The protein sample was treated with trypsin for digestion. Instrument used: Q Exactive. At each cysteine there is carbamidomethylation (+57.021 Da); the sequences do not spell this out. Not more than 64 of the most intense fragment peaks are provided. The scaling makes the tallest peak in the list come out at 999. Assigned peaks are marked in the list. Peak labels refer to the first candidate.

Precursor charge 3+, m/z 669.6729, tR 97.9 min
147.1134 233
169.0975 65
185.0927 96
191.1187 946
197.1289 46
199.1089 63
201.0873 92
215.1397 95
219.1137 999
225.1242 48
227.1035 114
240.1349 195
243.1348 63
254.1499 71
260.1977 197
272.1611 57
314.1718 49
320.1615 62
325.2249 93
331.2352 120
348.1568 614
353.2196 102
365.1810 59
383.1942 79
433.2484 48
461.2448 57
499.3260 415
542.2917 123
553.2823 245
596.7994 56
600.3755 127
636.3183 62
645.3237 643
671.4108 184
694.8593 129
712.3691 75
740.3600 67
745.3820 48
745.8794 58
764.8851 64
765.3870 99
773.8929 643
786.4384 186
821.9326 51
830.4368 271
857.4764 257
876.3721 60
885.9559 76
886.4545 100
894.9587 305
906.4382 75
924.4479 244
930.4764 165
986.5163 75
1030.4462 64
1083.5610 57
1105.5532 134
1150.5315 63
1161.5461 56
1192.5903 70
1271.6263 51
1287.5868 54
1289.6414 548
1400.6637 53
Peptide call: no confident match
Observed mass: 2005.997 Da